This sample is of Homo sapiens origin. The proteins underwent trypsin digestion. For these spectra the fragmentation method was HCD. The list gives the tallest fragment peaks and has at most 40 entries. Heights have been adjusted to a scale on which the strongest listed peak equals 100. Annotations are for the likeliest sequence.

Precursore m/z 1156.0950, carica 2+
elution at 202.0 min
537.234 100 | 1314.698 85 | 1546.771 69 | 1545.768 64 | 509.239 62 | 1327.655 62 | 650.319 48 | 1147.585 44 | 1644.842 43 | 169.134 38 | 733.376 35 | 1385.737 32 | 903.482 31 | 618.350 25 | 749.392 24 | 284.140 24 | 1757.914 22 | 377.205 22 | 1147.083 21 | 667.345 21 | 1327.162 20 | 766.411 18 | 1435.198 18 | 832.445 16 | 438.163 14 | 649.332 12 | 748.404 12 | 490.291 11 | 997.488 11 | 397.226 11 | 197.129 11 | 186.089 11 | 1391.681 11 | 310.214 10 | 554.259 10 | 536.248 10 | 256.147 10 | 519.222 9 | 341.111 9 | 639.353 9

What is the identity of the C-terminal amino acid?
Lysine, K.

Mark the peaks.
377.205 = y3; 490.291 = y4; 618.350 = y5; 733.376 = y6; 832.445 = y7; 903.482 = y8; 1314.698 = y12; 1385.737 = y13; 1545.768 = y14; 1644.842 = y15; 1757.914 = y16; 186.089 = b2; 554.259 = b6; 667.345 = b7; 766.411 = b8; 997.488 = b10; 341.111 = b4-NH3; 438.163 = b5-NH3; 536.248 = b6-H2O; 537.234 = b6-NH3; 649.332 = b7-H2O; 650.319 = b7-NH3; 748.404 = b8-H2O; 749.392 = b8-NH3; 1391.681 = b14-NH3; 639.353 = a7; 1147.083 = precursor-H2O(2+); 1147.585 = precursor-NH3(2+); 169.134 = int(PV-CO); 197.129 = int(PV); 310.214 = int(PVL); 1546.771 = y14 13C

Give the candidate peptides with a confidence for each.
QGN[Deamidated]GPVLVC[Carbamidomethyl]APSNIAVDQLTEK
Assignment confidence: 0.99

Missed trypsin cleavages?
There are none.

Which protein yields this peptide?
Regulator of nonsense transcripts 1 (UPF1, Q92900), residues 523 to 544.

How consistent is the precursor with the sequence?
Against the calculated m/z of 1156.0836, the error is +9.9 ppm.